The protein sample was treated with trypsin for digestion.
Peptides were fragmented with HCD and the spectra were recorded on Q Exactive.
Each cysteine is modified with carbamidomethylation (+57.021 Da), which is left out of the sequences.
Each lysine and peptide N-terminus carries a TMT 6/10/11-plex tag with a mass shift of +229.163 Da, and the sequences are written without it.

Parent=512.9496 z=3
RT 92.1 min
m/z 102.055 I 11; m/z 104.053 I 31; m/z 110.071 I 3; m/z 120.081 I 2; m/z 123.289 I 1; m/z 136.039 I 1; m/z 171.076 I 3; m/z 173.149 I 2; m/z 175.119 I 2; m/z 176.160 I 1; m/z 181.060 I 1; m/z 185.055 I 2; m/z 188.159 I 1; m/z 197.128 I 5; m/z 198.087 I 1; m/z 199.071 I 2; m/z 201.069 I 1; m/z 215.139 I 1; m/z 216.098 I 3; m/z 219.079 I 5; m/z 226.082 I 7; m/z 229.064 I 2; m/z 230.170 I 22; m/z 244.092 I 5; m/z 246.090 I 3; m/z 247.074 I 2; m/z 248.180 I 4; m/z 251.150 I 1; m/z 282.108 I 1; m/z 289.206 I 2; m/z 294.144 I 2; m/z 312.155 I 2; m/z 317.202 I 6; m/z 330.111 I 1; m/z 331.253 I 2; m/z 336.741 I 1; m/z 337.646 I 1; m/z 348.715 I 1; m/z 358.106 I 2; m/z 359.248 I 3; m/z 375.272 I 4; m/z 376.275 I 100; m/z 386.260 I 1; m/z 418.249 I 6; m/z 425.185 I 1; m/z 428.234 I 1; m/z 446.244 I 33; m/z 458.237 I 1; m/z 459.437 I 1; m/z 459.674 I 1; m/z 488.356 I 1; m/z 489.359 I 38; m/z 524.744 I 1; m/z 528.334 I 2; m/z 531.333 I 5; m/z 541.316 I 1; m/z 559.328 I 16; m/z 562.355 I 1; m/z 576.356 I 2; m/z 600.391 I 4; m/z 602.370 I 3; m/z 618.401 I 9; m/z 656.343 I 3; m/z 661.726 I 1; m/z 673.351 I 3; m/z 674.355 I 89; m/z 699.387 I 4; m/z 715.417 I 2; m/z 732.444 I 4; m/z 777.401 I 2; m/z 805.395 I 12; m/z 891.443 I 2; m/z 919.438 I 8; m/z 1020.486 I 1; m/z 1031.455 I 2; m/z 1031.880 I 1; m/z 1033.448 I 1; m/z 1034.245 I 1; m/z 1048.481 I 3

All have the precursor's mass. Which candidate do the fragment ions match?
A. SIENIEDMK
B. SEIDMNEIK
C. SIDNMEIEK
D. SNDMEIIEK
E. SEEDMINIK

Best fit: B
b and y ions matched to peaks: 3 for A, 11 for B, 4 for C, 4 for D and 5 for E.

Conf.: 0.99
What each peak is:
mz,ion
376.28,y1
489.36,y2
618.40,y3
732.44,y4
317.20,b1
446.24,b2
559.33,b3
674.36,b4
805.40,b5
919.44,b6
1048.48,b7
359.25,y1-NH3
600.39,y3-H2O
715.42,y4-NH3
428.23,b2-H2O
541.32,b3-H2O
656.34,b4-H2O
1031.46,b7-NH3
289.21,a1
418.25,a2
531.33,a3
777.40,a5
891.44,a6
1020.49,a7
216.10,internal NE-CO
219.08,internal DM-CO
226.08,internal NE-H2O
244.09,internal NE
246.09,internal MN
247.07,internal DM
102.06,Imm-E
104.05,Imm-M
230.17,cleaved tag